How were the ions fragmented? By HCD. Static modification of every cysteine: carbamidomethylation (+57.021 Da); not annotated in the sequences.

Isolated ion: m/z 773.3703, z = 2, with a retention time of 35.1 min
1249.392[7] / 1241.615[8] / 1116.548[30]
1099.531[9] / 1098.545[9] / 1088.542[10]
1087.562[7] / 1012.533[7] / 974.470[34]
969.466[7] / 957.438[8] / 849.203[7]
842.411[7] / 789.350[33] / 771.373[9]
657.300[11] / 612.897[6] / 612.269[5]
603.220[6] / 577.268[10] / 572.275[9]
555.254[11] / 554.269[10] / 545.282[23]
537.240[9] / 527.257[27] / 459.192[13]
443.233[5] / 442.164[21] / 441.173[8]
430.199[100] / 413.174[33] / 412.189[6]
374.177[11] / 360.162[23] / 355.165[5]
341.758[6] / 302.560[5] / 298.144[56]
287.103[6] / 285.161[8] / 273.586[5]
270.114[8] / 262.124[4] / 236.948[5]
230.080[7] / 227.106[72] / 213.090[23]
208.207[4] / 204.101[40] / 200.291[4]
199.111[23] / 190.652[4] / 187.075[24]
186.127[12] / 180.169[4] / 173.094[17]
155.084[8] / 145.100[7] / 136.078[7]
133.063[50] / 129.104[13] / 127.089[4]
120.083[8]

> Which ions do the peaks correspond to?
133.063	y1
204.101	y2
430.199	y4
577.268	y5
789.350	y7
974.470	y9
1087.562	y10
173.094	b2
459.192	b5
572.275	b6
1116.548	b11
187.075	y2-NH3
412.189	y4-H2O
413.174	y4-NH3
957.438	y9-NH3
155.084	b2-H2O
270.114	b3-H2O
442.164	b5-NH3
554.269	b6-H2O
555.254	b6-NH3
612.269	b7-NH3
1098.545	b11-H2O
1099.531	b11-NH3
145.100	a2
186.127	int GK
199.111	int PE-CO
213.090	int PD
227.106	int PE
230.080	int DN
285.161	int NGL
287.103	int DNG
298.144	int PEA
360.162	int PDF
374.177	int FPE
657.300	int PDFPEA
120.083	immonium F

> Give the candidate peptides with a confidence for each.
ATDNGLGKPDFPEAN
Reliability: 0.99

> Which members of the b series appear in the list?
b2, b5, b6 and b11.